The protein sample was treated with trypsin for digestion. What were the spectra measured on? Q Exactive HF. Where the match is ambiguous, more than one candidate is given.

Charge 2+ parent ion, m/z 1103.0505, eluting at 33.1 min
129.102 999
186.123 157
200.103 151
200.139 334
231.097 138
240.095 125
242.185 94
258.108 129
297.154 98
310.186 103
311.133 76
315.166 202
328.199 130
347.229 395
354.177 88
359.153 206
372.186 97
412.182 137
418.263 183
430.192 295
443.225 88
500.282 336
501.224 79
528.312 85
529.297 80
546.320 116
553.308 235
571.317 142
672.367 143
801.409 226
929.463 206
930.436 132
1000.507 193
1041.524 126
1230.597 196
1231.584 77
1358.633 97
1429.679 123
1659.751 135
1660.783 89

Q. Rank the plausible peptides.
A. KGEGKATEQATEQATEQAKLS
Est. probability: 99%

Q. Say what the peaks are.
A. 347.229: y3+, 500.282: b5+, 200.139: internal KA, 430.192: internal ATEQ, 553.308: b6-H2O+, 801.409: b8+, 359.153: internal TEQ, 929.463: b9+, 315.166: b3+, 1230.597: b12+, 1000.507: b10+, 418.263: y4+, 186.123: b2+, 200.103: internal QA, 672.367: b7+, 571.317: b6+, 231.097: internal TE, 1659.751: b16+, 328.199: internal QAK, 258.108: internal EQ, 1041.524: b20-H2O++, 240.095: internal EQ-H2O, 1429.679: b14+, 546.320: y5+, 297.154: b3-H2O+, 1358.633: b13+, 372.186: b4+, 242.185: internal KL, 354.177: b4-H2O+, 528.312: y5-H2O+, 529.297: y5-NH3+

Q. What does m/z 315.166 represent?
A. At m/z 315.166 the ion is b3+, which denotes the first 3 residues (KGE), charge 1+.

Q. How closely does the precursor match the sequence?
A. The calculated m/z is 1103.0533, so the error is -2.5 ppm.

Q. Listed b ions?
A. b2, b3, b4, b5, b6, b7, b8, b9, b10, b12, b13, b14 and b16.

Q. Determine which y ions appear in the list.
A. y3, y4 and y5.